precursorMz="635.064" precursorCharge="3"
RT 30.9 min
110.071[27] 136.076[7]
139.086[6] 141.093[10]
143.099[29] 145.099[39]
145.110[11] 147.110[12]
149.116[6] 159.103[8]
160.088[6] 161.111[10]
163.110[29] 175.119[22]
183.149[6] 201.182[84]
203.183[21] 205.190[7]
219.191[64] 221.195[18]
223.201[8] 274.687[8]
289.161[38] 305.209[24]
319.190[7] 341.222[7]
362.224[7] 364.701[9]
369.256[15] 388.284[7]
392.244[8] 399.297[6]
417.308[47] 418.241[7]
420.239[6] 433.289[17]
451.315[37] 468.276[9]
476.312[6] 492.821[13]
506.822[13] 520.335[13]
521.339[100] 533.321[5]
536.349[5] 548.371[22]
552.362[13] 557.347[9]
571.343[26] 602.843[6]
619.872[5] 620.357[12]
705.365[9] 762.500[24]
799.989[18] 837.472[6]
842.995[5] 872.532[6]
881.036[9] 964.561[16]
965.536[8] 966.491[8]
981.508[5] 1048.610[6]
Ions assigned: [(451.32, "y1"), (552.36, "y2"), (762.50, "y4"), (369.26, "b1^2+"), (433.29, "b2^2+"), (506.82, "b3^2+"), (571.34, "b4^2+"), (619.87, "b5^2+")]
Shortlist:
#1 [iTRAQ8plex]-K[iTRAQ8plex]QFEPLTK[iTRAQ8plex] (90%)
Elemental formula: C67[13C]21H147N20[15N]3O22; Share of listed intensity explained: 14%; Backbone bonds with an ion: 7 of 7; Order not shown by the fragments: none

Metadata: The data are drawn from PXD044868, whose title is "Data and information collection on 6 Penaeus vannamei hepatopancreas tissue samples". Taxonomy: Penaeus vannamei. Experimental condition: material: hepatopancreas; treatment: white spot syndrome virus infection; time: 12 h post infection. Digestion was done with trypsin. The instrument in this experiment was Q Exactive HF.